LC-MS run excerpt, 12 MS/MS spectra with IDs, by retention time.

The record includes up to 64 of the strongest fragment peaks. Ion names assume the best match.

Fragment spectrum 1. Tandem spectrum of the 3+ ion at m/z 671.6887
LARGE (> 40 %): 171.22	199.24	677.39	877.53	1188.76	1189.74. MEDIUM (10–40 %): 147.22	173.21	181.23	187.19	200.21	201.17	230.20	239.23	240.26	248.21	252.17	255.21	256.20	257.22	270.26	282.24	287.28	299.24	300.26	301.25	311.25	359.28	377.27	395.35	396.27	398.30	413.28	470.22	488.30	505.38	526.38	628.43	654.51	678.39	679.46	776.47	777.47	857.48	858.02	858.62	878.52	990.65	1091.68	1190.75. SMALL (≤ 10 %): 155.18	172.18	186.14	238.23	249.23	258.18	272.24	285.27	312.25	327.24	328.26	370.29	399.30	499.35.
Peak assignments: 147.22 y1 +K, 248.21 y2 +T, 377.27 y3 +E, 505.38 y4 +Q, 677.39 y6 +GD, 776.47 y7 +V, 877.53 y8 +T, 990.65 y9 +I, 1091.68 y10 +T, 1188.76 y11 +P, 857.48 y16++, 199.24 b2 +TP, 300.26 b3 +T, 413.28 b8++, 230.20 y2-H2O, 359.28 y3-H2O, 488.30 y4-NH3, 181.23 b2-H2O, 282.24 b3-H2O, 171.22 a2, 272.24 a3, 678.39 y6 isotope, 777.47 y7 isotope, 878.52 y8 isotope, 1189.74 y11 isotope
Rank 1: TPTPTAQKPTITVGDQETK
Assignment confidence: 99%
Mass error: +0.8 ppm
Share of listed intensity explained: 57%
Bond coverage: 12 of 18
Source protein: Uncharacterized protein LOC725061 (LOC725061, A0A7M7LKI9)

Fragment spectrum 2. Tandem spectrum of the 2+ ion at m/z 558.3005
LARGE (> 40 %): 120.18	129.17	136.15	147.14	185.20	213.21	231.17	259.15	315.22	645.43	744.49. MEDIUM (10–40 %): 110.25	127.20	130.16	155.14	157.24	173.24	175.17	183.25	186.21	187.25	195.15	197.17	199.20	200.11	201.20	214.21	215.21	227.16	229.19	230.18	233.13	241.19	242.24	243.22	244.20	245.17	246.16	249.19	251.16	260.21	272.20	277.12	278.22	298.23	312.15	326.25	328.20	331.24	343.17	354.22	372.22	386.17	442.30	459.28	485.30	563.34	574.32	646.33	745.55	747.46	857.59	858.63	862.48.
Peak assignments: 147.14 y1 +K, 331.24 y3 +AL, 459.28 y4 +Q, 574.32 y5 +D, 645.43 y6 +A, 744.49 y7 +V, 857.59 y8 +L, 259.15 b2 +EE, 372.22 b3 +L, 129.17 y1-H2O, 442.30 y4-NH3, 241.19 b2-H2O, 354.22 b3-H2O, 231.17 a2, 646.33 y6 isotope, 745.55 y7 isotope, 858.63 y8 isotope
Rank 1: EELVADQALK
Assignment confidence: 99%
Mass error: -0.5 ppm
Share of listed intensity explained: 36%
Bond coverage: 7 of 9
Source protein: Protein krasavietz (LOC411789, A0A7M7TF94)

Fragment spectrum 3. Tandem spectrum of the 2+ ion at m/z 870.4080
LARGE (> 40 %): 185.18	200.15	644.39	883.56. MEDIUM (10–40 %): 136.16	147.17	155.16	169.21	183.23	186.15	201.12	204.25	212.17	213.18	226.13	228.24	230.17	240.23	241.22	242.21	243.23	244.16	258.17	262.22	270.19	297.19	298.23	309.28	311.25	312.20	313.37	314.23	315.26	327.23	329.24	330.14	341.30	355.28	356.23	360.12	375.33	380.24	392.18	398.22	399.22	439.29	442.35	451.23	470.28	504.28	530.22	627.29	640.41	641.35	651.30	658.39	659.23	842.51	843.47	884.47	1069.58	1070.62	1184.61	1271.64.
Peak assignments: 644.39 y8, 883.56 y11 +PAA, 442.35 y11++, 1069.58 y12 +W, 1184.61 y13 +D, 1271.64 y14 +S, 230.17 b3 +ATG, 327.23 b4 +P, 398.22 b5 +A, 329.24 y4-NH3, 627.29 y8-NH3, 155.16 b2-H2O, 212.17 b3-H2O, 309.28 b4-H2O, 380.24 b5-H2O, 451.23 b6-H2O, 884.47 y11 isotope, 1070.62 y12 isotope
Rank 1: ATGPAASDWPAAPGSGGGGR
Assignment confidence: 90%
Mass error: -0.5 ppm
Share of listed intensity explained: 34%
Bond coverage: 8 of 19
Source protein: small monomeric GTPase (LOC408741, A0A7M7GVQ5)

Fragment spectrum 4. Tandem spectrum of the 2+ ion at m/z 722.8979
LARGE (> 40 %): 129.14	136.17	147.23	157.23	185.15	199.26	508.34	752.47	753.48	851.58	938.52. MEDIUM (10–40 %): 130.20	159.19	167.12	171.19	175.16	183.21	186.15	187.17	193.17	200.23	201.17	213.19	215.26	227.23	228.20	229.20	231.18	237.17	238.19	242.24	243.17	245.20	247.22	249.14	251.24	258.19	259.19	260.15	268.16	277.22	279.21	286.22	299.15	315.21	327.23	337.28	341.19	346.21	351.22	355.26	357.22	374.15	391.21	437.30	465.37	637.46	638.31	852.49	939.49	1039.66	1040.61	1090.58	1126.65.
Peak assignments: 147.23 y1 +K, 374.15 y3 +NI, 1090.58 y9, 227.23 b2 +LL, 355.26 b3 +K, 129.14 y1-H2O, 242.24 y2-H2O, 357.22 y3-NH3, 337.28 b3-H2O, 938.52 b8-H2O, 199.26 a2, 327.23 a3, 939.49 b8-H2O isotope
Rank 1: LLKEEETLDNIK
Assignment confidence: 90%
Mass error: -0.6 ppm
Share of listed intensity explained: 24%
Bond coverage: 4 of 11
Source protein: RNA helicase (552567, A0A7M7R9E4)

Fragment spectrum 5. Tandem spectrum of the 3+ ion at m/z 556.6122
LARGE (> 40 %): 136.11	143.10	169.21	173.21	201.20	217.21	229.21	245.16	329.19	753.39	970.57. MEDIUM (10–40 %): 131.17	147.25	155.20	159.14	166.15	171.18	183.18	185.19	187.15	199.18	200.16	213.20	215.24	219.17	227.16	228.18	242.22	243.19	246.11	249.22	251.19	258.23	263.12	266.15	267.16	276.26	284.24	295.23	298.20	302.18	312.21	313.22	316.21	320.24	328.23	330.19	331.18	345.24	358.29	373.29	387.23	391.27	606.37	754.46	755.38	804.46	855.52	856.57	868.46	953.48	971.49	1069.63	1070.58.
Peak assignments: 147.25 y1 +K, 284.24 y2 +H, 328.23 y5++ +NQE, 855.52 y7 +SI, 970.57 y8 +D, 1069.63 y9 +V, 143.10 b2 +AA, 387.23 b4 +ED, 953.48 y8-NH3, 856.57 y7 isotope, 971.49 y8 isotope, 1070.58 y9 isotope
Rank 1: AAEDIVVDSINQEHK
Assignment confidence: 90%
Mass error: -0.9 ppm
Share of listed intensity explained: 17%
Bond coverage: 8 of 14
Source protein: alpha-1,2-Mannosidase (LOC413579, A0A7M7MTG9)

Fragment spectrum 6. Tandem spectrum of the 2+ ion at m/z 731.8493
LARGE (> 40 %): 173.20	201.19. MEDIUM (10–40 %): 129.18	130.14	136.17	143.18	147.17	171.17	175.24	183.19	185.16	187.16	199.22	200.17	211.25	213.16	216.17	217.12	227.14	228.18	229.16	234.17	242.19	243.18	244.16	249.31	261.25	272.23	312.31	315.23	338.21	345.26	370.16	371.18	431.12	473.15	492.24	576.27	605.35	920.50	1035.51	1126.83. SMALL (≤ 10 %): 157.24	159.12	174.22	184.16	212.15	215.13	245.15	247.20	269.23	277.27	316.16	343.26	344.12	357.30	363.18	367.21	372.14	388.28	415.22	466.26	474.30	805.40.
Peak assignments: 147.17 y1 +K, 234.17 y2 +S, 363.18 y3 +E, 492.24 y4 +E, 605.35 y5 +I, 805.40 y7 +AE, 920.50 y8 +D, 1035.51 y9 +D, 201.19 b2 +SL, 315.23 b3 +N, 129.18 y1-H2O, 216.17 y2-H2O, 345.26 y3-H2O, 183.19 b2-H2O, 173.20 a2
Rank 1: SLNLDDAEIEESK
Assignment confidence: 99%
Mass error: +0.4 ppm
Share of listed intensity explained: 37%
Bond coverage: 10 of 12
Source protein: RNA-binding protein 25 isoform X1 (LOC408705, A0A7M7M0D7)

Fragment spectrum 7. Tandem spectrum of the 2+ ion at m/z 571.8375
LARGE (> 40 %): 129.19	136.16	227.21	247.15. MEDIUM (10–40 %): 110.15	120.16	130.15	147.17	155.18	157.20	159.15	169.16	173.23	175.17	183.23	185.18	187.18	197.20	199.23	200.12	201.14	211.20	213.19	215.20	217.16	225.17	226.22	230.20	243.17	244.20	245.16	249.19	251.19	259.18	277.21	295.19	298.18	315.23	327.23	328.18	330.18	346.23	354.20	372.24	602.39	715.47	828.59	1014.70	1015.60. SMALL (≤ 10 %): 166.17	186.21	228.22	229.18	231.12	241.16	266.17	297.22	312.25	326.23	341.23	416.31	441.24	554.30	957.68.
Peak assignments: 175.17 y1 +R, 416.31 y3 +QL, 602.39 y4 +W, 715.47 y5 +I, 828.59 y6 +I, 957.68 y7 +E, 1014.70 y8 +G, 186.21 b2 +KG, 315.23 b3 +E, 157.20 y1-H2O, 169.16 b2-NH3, 297.22 b3-H2O, 298.18 b3-NH3, 159.15 Imm-W, 1015.60 y8 isotope
Rank 1: KGEIIWQLR
Assignment confidence: 90%
Mass error: -0.3 ppm
Share of listed intensity explained: 19%
Bond coverage: 7 of 8
Source protein: ER membrane protein complex subunit 1 (LOC552077, A0A7M7LMY1)

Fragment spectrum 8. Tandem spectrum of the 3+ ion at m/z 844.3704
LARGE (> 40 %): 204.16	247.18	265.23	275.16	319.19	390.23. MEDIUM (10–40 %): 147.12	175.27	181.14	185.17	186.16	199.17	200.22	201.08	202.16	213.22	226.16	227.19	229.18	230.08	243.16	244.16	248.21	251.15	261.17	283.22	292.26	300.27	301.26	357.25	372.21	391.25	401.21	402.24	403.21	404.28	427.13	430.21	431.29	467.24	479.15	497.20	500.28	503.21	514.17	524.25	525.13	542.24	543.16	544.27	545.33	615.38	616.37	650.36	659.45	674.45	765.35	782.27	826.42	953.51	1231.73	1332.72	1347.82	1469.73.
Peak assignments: 147.12 y1 +K, 204.16 y2 +G, 319.19 y3 +D, 390.23 y4 +A, 503.21 y5 +L, 650.36 y6 +F, 765.35 y7 +D, 953.51 y9 +ST, 616.37 y11++ +DY, 1332.72 y12 +T, 1469.73 y13 +H, 301.26 y3-H2O, 372.21 y4-H2O, 275.16 b2-H2O, 403.21 b3-H2O, 265.23 a2, 391.25 y4 isotope, 404.28 b3-H2O isotope
Rank 1: EYQNGDNLQHTDYSTDFLADGK
Assignment confidence: 99%
Mass error: +0.4 ppm
Share of listed intensity explained: 38%
Bond coverage: 11 of 21
Source protein: Titin (LOC724192, A0A7M7FXL2)

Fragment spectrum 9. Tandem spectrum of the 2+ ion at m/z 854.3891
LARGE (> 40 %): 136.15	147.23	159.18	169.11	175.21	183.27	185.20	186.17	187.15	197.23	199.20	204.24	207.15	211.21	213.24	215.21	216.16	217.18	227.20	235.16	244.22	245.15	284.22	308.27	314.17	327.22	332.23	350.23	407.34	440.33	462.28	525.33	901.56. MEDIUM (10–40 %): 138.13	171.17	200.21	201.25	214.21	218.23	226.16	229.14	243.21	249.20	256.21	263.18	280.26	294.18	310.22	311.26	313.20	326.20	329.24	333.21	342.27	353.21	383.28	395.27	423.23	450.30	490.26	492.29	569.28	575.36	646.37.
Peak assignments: 147.23 y1 +K, 462.28 y4 +EDA, 575.36 y5 +I, 646.37 y6 +A, 901.56 y9 +PAS, 245.15 b2 +DE, 332.23 b3 +S, 217.18 a2
Rank 1: DESFDVNPASAIEDAK
Assignment confidence: 99%
Mass error: +0.1 ppm
Share of listed intensity explained: 16%
Bond coverage: 7 of 15
Source protein: Annexin (LOC409068, A0A7M7LS63)

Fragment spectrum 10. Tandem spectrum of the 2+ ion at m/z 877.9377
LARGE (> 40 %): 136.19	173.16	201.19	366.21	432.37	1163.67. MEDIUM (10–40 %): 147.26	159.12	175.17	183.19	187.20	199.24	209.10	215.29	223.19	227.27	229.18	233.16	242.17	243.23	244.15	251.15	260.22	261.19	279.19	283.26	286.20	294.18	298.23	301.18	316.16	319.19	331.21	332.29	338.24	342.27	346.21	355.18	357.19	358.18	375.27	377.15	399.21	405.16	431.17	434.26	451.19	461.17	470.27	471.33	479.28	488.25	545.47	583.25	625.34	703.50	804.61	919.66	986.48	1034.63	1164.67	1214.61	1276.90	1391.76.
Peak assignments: 147.26 y1 +K, 260.22 y2 +L, 331.21 y3 +A, 432.37 y4 +T, 545.47 y5 +I, 703.50 y7 +GT, 804.61 y8 +T, 919.66 y9 +D, 1034.63 y10 +D, 1163.67 y11 +E, 1391.76 y13 +DI, 201.19 b2 +IS, 479.28 b4 +YD, 242.17 y2-H2O, 243.23 y2-NH3, 183.19 b2-H2O, 346.21 b3-H2O, 173.16 a2, 136.19 Imm-Y, 1164.67 y11 isotope
Rank 1: ISYDIEDDTGTITALK
Assignment confidence: 99%
Mass error: -0.8 ppm
Share of listed intensity explained: 45%
Bond coverage: 13 of 15
Source protein: Replication protein A 32 kDa subunit (725418, A0A7M7FYH2)

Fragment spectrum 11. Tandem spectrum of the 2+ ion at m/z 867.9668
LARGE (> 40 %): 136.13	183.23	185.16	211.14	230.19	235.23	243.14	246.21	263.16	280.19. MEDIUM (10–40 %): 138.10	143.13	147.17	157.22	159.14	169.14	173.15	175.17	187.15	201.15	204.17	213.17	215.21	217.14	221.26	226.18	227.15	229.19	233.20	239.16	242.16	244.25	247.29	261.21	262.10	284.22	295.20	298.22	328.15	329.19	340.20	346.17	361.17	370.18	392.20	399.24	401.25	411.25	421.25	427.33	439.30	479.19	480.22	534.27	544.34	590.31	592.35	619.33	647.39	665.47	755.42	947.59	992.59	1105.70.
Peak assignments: 147.17 y1 +K, 204.17 y2 +G, 392.20 y4 +TS, 479.19 y5 +S, 592.35 y6 +L, 947.59 y9 +NLQ, 263.16 b2 +YV, 235.23 a2
Rank 1: YVSPLEVNLQLSTSGK
Assignment confidence: 90%
Mass error: -0.5 ppm
Share of listed intensity explained: 15%
Bond coverage: 7 of 15
Source protein: Nucleolar protein 6 (LOC551689, A0A7M7IXZ8)

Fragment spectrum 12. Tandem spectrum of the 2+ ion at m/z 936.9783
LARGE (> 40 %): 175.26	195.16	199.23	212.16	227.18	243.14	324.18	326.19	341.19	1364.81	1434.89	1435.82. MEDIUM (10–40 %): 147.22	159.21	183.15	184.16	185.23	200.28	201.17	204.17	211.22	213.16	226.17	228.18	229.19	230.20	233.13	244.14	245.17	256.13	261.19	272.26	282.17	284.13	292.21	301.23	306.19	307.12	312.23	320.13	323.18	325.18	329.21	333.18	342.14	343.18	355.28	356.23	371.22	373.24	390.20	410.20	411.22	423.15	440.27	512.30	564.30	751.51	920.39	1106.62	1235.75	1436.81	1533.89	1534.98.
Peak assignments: 175.26 y1 +R, 564.30 y4 +FLE, 212.16 b2 +NP, 341.19 b3 +E, 440.27 b4 +V, 195.16 b2-NH3, 323.18 b3-H2O, 324.18 b3-NH3, 423.15 b4-NH3, 159.21 Imm-W
Rank 1: NPEVAQELLEWFLER
Assignment confidence: 90%
Mass error: +0.2 ppm
Share of listed intensity explained: 22%
Bond coverage: 5 of 14
Source protein: Clathrin heavy chain (550716, A0A7M7RB98)

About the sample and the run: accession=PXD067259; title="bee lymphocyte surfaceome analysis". Sample source (organism): Apis mellifera. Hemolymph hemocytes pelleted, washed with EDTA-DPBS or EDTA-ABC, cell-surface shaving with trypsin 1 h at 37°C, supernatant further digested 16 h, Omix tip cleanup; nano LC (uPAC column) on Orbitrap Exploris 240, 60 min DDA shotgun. Sample details: material: hemocytes; extract: cell-surface tryptic shaving peptides. Proteins were proteolysed with trypsin. The peptide ions were fragmented by HCD; the mass spectrometer was Orbitrap Exploris 240. The fragment scans are low resolution (about ±0.5 m/z).